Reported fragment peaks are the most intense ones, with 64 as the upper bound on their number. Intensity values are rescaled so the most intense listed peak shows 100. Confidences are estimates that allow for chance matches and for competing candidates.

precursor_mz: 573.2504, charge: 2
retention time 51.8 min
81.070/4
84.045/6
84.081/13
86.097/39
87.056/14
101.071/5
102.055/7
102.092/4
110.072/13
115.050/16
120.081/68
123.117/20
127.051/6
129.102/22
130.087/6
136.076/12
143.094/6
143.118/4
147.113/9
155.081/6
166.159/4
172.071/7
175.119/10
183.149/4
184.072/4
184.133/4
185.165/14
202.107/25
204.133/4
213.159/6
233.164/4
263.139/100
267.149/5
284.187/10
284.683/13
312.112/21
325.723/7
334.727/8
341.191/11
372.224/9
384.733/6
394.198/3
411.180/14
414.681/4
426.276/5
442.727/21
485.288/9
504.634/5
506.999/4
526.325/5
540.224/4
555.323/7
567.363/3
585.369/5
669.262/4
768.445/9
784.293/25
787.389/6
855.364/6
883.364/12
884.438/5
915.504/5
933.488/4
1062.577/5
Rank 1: C[+71.0371]HVEEDVPF
Conf.: moderate, 75%
Measured neutral mass: 1144.486 Da
Ions assigned:
263.139  y2
312.112  b2
411.180  b3
540.224  b4
669.262  b5
784.293  b6
883.364  b7
855.364  a7
84.045  immonium E-H2O
102.055  immonium E
110.072  immonium H
120.081  immonium F

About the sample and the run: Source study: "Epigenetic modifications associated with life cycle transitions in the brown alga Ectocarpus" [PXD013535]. Source organism: Ectocarpus siliculosus. Recorded for this sample: strain: Ec32; material: histones from isolated nuclei; extract: acid-extracted histones, SDS-PAGE gel band, protease digest. The sample was digested using trypsin. Spectra from Q Exactive HF-X, fragmentation method HCD.